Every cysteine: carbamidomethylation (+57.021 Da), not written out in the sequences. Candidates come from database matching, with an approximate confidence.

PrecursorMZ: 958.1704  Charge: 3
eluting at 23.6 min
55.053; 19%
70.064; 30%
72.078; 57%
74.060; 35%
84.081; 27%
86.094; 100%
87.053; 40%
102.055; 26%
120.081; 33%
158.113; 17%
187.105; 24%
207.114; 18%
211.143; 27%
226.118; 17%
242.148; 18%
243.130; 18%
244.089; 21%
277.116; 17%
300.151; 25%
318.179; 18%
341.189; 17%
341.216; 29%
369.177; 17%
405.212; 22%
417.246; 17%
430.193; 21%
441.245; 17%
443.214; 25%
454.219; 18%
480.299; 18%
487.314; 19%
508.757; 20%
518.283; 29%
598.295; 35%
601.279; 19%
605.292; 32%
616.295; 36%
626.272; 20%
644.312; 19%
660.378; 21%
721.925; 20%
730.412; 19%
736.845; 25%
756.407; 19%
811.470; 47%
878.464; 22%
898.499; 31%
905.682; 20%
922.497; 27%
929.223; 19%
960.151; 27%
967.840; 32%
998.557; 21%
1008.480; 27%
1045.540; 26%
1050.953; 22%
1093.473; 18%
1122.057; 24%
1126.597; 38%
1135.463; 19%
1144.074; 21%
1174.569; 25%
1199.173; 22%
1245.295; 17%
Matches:
1. EPLFEPVTSLDSFGNLEVSPPVTVNGK (prob. 90%)
PTMs: none
Theoretical neutral mass: 2871.4542 Da
Error: +12.2 ppm
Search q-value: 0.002
Precursor neutral mass: 2871.489 Da
Peak annotations: {"74.060": "y1++", "318.179": "y3+", "417.246": "y4+", "518.283": "y5+", "811.470": "y8+", "898.499": "y9+", "1126.597": "y11+", "616.295": "b5+", "187.105": "y2-NH3+", "441.245": "y9-NH3++", "598.295": "b5-H2O+", "102.055": "a1+", "70.064": "imm P", "84.081": "imm K-NH3", "86.094": "imm L/I", "120.081": "imm F"}

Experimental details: The sample derives from Sus scrofa domesticus. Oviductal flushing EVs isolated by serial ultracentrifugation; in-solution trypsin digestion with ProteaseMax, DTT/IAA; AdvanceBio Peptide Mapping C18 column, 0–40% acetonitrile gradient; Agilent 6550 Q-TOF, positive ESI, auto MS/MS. The sample: strain: Large White x Landrace crossbred sows; time: day 6 after onset of estrus or insemination; method: Agilent 6550 Q-TOF, reversed-phase C18, positive ESI, auto MS/MS. The peptides result from digestion with trypsin. How were the ions fragmented? By CID.